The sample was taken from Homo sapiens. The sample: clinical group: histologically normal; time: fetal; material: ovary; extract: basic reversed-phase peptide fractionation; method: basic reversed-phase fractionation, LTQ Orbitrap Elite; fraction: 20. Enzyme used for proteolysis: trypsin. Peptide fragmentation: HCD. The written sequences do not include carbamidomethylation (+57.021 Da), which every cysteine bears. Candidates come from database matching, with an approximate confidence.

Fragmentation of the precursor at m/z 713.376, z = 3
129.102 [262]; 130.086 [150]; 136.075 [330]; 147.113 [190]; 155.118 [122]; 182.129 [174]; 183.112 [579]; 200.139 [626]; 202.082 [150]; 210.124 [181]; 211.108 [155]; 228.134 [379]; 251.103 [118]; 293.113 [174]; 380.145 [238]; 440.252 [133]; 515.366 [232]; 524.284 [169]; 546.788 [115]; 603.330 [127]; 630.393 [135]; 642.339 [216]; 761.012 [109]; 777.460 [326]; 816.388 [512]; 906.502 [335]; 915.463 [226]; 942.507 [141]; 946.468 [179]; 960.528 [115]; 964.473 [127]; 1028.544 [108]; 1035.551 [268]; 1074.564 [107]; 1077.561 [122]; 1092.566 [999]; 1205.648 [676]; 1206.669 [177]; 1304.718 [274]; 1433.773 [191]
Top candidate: QVLNSYEVLGEEFDRLVK 0.99
Matched intensity: 78% | Backbone bonds with an ion: 11 of 17 | Source protein: HAUS augmin-like complex subunit 4 (HAUS4, Q9H6D7) | Observed mass: 2137.106 Da | Order taken from the database: Q1-V2, L3-Y6, R15-V17
Ions assigned: 129.102: y1-18, 130.086: y1-17, 136.075: Imm-Y, 147.113: y1, 200.139: a2, 202.082: internal-NS, 210.124: b2-18, 211.108: b2-17, 228.134: b2, 251.103: internal-SY, 293.113: internal-YE, 380.145: internal-SYE, 515.366: y4, 524.284: b5-18, 546.788: y9^2+, 603.330: y10^2+, 630.393: y5, 777.460: y6, 816.388: b7-18, 906.502: y7, 915.463: b8-18, 1028.544: b9-18, 1035.551: y8, 1074.564: y9-18, 1092.566: y9, 1205.648: y10, 1304.718: y11, 1433.773: y12